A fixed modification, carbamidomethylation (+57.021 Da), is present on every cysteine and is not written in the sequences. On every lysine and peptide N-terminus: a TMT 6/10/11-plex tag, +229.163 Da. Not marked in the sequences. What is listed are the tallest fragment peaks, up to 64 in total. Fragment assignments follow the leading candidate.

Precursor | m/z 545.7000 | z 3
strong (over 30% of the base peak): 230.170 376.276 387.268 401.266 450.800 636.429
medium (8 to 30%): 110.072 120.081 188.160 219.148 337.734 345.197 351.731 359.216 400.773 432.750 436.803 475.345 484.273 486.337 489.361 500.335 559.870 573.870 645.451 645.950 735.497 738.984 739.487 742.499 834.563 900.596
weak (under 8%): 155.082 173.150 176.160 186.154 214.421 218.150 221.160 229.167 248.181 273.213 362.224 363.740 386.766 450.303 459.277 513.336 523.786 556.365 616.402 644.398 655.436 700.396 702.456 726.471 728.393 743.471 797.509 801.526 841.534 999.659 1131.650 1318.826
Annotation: {"imm F": 120.081, "whole tag": 230.170, "b(1)": 345.197, "b(2)(2+)": 351.731, "y(1)": 376.276, "b(3)(2+)": 401.266, "b(4)(2+)": 450.800, "y(2)": 489.361, "b(5)(2+)": 500.335, "b(6)(2+)": 573.870, "y(3)": 636.429, "y(7)(2+)": 645.950, "b(2)": 702.456, "y(4)": 735.497, "b(3)": 801.526, "y(5)": 834.563, "b(4)": 900.596, "b(5)": 999.659}
Sequences that fit:
#1 DKVVVFLK (99%)
Formula: C70[13C]12H138N13[15N]3O17; Monoisotopic mass: 1634.0739 Da; Mass error: +2.6 ppm; Explained intensity: 54%; Bond coverage: 7 of 7

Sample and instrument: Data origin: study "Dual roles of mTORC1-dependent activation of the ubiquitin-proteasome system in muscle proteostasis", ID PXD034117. Organism(s): Mus musculus. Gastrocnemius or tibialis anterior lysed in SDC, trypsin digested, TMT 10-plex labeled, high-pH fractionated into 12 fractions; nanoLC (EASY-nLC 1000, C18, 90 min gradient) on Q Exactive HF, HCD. Recorded for this sample: material: skeletal muscle. Cleaved with trypsin. The instrument was Q Exactive HF.